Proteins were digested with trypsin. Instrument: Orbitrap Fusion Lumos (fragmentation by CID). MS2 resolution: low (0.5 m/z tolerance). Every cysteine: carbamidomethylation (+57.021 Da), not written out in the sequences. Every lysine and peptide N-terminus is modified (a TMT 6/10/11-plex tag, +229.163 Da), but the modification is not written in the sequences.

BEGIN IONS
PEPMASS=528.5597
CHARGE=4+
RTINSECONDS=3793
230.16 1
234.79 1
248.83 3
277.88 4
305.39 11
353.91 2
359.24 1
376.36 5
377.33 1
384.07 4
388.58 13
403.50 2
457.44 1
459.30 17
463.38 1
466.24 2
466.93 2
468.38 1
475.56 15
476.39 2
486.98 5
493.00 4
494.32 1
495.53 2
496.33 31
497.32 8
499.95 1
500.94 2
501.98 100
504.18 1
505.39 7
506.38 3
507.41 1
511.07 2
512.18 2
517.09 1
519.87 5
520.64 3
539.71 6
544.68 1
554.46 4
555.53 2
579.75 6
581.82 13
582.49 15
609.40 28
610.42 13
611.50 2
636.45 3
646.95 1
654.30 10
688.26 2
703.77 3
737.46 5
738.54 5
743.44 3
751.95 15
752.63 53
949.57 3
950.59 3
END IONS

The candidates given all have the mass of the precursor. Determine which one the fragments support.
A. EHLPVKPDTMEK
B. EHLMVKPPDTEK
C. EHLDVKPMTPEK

The answer is A, EHLPVKPDTMEK.

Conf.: confident
Explained peaks: 248.83 (b2 2+), 305.39 (b3 2+), 376.36 (y1), 377.33 (y1 M+1), 388.58 (b6 3+), 459.30 (b8 3+), 475.56 (y6 2+), 496.33 (b2), 497.32 (b2 M+1), 501.98 (y9 3+), 505.39 (y2), 506.38 (y2 M+1), 581.82 (b6 2+), 609.40 (b3), 610.42 (b3 M+1), 636.45 (y3), 654.30 (y7 2+), 737.46 (y4), 751.95 (y9 2+), 949.57 (y6), 950.59 (y6 M+1)